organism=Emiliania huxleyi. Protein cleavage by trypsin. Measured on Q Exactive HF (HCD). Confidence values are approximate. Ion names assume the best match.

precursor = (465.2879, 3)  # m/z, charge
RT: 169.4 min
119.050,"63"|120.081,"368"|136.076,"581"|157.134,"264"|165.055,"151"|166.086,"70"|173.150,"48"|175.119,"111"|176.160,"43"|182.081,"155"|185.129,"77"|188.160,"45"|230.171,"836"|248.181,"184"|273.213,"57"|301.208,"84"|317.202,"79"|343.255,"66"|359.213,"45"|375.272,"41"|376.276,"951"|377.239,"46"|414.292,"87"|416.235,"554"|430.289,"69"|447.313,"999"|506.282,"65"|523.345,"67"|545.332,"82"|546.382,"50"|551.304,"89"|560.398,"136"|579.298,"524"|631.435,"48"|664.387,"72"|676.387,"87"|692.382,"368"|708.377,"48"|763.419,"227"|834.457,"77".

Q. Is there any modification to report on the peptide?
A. Reportable modification: yes; a TMT 6/10/11-plex tag on the N-terminus and a TMT 6/10/11-plex tag on K9.

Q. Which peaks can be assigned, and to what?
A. 376.276 y1, 447.313 y2, 560.398 y3, 631.435 y4, 301.208 b1, 416.235 b2, 579.298 b3, 692.382 b4, 763.419 b5, 834.457 b6, 430.289 y2-NH3, 273.213 a1, 551.304 a3, 664.387 a4, 157.134 internal-LA-CO, 185.129 internal-LA, 136.076 Imm-Y, 230.171 cleaved tag

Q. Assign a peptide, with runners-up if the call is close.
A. (tmt)-ADYLAALAK(tmt) - 99%

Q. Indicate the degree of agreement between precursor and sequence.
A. The error is +2.6 ppm, given a calculated m/z of 465.2867.